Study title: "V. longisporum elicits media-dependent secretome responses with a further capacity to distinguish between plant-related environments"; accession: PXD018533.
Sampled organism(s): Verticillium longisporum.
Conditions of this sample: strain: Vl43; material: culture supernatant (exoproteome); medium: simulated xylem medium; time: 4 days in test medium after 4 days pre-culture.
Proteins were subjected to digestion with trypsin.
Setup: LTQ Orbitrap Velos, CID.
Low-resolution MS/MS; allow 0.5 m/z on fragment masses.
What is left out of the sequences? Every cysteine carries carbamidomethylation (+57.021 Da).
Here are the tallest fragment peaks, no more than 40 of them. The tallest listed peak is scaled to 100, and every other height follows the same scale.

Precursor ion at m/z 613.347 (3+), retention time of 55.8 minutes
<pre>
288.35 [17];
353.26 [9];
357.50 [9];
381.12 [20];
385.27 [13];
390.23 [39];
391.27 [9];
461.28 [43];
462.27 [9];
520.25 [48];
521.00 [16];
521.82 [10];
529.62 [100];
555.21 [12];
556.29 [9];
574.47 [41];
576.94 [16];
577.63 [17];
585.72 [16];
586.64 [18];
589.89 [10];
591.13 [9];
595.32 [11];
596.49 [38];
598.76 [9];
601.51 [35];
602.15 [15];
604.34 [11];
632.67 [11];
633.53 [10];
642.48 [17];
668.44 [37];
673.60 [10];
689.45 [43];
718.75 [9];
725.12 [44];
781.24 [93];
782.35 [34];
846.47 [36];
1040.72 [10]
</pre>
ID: IGVDGILIPTGEVLANEK
Chance of being right: 90%
Mods: none | Formula: C82H140N20O27 | Stretches of unproven order: I1-D4, G5-I6, P9-L14, N16-E17
Matched peaks: 390.23 -> y3+, 461.28 -> y4+, 529.62 -> y10++, 585.72 -> y11++, 642.48 -> y12++, 385.27 -> b4+, 555.21 -> b6+, 668.44 -> b7+, 689.45 -> b14++, 725.12 -> b15++, 846.47 -> b17++, 576.94 -> y11-H2O++, 574.47 -> y5+ or b12-H2O++, 391.27 -> y3+ iso1, 462.27 -> y4+ iso1